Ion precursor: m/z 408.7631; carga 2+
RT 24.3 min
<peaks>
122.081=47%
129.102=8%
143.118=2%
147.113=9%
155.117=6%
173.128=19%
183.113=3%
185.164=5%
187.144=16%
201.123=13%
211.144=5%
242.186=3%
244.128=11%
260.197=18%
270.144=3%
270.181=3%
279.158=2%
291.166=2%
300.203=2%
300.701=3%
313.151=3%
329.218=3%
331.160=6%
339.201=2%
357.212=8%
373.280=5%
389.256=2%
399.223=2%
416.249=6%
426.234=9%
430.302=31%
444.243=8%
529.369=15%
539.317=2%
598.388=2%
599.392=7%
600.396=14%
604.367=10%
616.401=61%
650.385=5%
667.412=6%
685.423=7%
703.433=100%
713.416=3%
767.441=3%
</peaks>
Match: LSSVGLLK - near certain
Mods: none; Elemental formula: C37H69N9O11; Mass error: -0.0 ppm; Share of listed intensity explained: 70%; Bond coverage: 7 of 7; Protein match: Uncharacterized protein (SS50377_11143, V6LWA9); Residues: 516-523; Taxon: Spironucleus salmonicida
Peak labels:
<peaks>
122.081=47% [none]
129.102=8% [y1-H2O]
143.118=2% [none]
147.113=9% [y1]
155.117=6% [none]
173.128=19% [a2]
183.113=3% [b2-H2O]
185.164=5% [none]
187.144=16% [none]
201.123=13% [b2]
211.144=5% [none]
242.186=3% [y2-H2O]
244.128=11% [int. SVG]
260.197=18% [y2]
270.144=3% [b3-H2O]
270.181=3% [int. VGL]
279.158=2% [none]
291.166=2% [none]
300.203=2% [none]
300.701=3% [none]
313.151=3% [none]
329.218=3% [none]
331.160=6% [int. SSVG]
339.201=2% [none]
357.212=8% [int. SVGL]
373.280=5% [y3]
389.256=2% [none]
399.223=2% [none]
416.249=6% [a5]
426.234=9% [b5-H2O]
430.302=31% [y4]
444.243=8% [b5]
529.369=15% [y5]
539.317=2% [b6-H2O]
598.388=2% [y6-H2O]
599.392=7% [none]
600.396=14% [none]
604.367=10% [none]
616.401=61% [y6]
650.385=5% [none]
667.412=6% [none]
685.423=7% [y7-H2O]
703.433=100% [y7]
713.416=3% [none]
767.441=3% [none]
</peaks>

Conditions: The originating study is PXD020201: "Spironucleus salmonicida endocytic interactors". Origin (species): Spironucleus salmonicida. Sample details: extract: native anti-HA co-immunoprecipitation eluate. The digestion used trypsin. The experiment used Orbitrap Fusion Lumos as its mass spectrometer.